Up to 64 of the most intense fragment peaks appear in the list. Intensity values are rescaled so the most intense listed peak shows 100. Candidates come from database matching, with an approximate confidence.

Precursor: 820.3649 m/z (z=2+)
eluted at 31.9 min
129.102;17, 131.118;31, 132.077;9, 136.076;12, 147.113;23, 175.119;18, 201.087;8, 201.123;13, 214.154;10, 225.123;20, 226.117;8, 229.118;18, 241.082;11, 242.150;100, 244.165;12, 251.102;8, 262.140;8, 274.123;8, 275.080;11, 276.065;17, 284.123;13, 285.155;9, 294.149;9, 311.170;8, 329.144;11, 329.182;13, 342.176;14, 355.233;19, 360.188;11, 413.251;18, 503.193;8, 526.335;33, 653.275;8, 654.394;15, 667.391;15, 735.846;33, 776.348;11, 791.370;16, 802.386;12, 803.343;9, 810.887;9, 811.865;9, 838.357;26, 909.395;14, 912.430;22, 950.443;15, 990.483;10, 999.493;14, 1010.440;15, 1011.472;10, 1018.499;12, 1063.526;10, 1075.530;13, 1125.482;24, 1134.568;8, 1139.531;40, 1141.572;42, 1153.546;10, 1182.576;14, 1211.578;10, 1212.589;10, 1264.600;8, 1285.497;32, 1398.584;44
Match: LQLC(+57.02)DTAGQDEFDK (confident)
Modifications: carbamidomethylation on C4
Elemental formula: C68H106N18O27S
Monoisotopic mass: 1638.7196 Da
Mass error: -2.6 ppm
Intensity explained: 32%
Cleavages seen: 8 of 13
From protein: Rho-related GTP-binding protein RhoU (RHOU, Q7L0Q8)
Species: Homo sapiens
Residues the ladder does not order: L1-Q2, C4-D5, G8-Q9, D10-F12
Interpreted peaks:
242.150: b2
1398.584: y12
1285.497: y11
838.357: y7
147.113: y1
225.123: b2-17
355.233: b3
129.102: y1-18
1010.440: y9
909.395: y8
214.154: a2
653.275: y5
262.140: y2

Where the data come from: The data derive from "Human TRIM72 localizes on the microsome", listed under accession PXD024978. The sample was obtained from Homo sapiens. The proteins were cleaved with trypsin. The fragmentation method was HCD, and the measurements were made on Q Exactive.